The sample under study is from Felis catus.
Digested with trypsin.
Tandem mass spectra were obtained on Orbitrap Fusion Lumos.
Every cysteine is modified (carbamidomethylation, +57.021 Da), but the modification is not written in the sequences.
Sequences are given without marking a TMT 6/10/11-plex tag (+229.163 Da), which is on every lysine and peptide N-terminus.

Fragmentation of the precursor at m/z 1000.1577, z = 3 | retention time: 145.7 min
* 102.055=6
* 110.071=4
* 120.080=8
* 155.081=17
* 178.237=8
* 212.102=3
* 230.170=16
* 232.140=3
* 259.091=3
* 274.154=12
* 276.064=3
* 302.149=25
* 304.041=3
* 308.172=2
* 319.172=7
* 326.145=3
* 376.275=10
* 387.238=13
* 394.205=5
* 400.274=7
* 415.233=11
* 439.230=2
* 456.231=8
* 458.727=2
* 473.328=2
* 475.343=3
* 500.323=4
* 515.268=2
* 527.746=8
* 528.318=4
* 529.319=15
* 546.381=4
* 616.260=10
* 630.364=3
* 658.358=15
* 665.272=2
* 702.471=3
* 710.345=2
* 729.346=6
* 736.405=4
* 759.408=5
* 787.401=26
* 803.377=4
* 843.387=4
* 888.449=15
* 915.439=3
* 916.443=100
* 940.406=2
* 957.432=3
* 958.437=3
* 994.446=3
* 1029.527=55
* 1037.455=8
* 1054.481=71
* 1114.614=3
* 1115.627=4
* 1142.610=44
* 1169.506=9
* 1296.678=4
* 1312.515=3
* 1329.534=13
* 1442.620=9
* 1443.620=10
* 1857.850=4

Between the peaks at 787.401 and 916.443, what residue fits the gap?
A gap of 129.042 fits glutamate (E), residue mass 129.043.

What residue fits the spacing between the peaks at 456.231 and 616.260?
The separation is 160.029, consistent with cysteine (C) with carbamidomethylation at residue mass 160.031.

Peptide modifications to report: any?
No, none to report.

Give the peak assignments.
y2 +GR = 232.14, y3 +S = 319.17, y4 +H = 456.23, y5 +C = 616.26, y6 +L = 729.35, y7 +N = 843.39, y8 +N = 957.43, y9 +P = 1054.48, y9^2 = 527.75, y10 +D = 1169.51, y11 +C = 1329.53, y11^2 = 665.27, y12 +L = 1442.62, b2 +GI = 400.27, b3 +E = 529.32, b4 +E = 658.36, b5 +E = 787.40, b6 +E = 916.44, b7 +I = 1029.53, b8 +L = 1142.61, b10 +PG = 1296.68, y8-17 = 940.41, y9-17 = 1037.46, y11-17 = 1312.52, a4 = 630.36, a5 = 759.41, a6 = 888.45, a8 = 1114.61, int(PG) = 155.08, int(PN) = 212.10, int(EE) = 259.09, int(CD) = 276.06, int(PGF) = 302.15, int(PNN) = 326.15, int(LPGF) = 415.23, int(PNNL) = 439.23, int(PGFIL) = 528.32, immonium E = 102.06, immonium H = 110.07, immonium F = 120.08, tag ion = 230.17, y8 isotope = 958.44, a8 isotope = 1115.63, y12 isotope = 1443.62

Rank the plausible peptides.
GIEEEEILPGFILCDPNNLCHSGR
How sure: high

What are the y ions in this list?
y2, y3, y4, y5, y6, y7, y8, y9, y10, y11 and y12.

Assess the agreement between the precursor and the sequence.
The m/z calculates to 1000.1582, so the error is -0.5 ppm.